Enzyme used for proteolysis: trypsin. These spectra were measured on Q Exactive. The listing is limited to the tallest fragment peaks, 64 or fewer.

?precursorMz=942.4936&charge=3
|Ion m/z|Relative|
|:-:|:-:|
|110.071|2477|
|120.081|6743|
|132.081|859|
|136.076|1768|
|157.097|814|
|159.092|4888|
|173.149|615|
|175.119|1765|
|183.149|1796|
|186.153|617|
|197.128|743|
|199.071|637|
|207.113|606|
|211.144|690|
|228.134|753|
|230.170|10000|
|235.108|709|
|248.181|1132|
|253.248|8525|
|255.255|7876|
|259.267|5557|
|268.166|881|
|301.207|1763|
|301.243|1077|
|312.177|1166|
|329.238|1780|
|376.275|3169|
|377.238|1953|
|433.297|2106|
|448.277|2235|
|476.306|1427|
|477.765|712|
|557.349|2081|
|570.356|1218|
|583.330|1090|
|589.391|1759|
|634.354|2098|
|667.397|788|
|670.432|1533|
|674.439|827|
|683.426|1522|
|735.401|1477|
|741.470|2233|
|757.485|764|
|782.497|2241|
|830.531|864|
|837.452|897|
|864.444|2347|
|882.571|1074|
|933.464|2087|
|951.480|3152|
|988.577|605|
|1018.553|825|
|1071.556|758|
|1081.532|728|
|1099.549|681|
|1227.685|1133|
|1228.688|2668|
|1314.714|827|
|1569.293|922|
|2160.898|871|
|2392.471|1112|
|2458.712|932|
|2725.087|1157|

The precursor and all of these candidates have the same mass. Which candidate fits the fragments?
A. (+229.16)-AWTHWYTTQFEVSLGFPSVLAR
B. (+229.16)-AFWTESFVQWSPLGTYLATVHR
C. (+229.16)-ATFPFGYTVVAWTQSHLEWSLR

B, (+229.16)-AFWTESFVQWSPLGTYLATVHR. Totals of matched b and y ions: 2 for A, 11 for B and 2 for C.

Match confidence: secure
Identified fragments:
intact tag	230.17
imm F	120.08
imm W	159.09
b6+	951.48
imm H	110.07
b5+	864.44
b2+	448.28
b3+	634.35
b6-H2O+	933.46
imm Y	136.08
y1+	175.12
b1+	301.21
b4+	735.40
y2+	312.18
y11+	1227.69
y5+	583.33
internal PLG	268.17
y12+	1314.71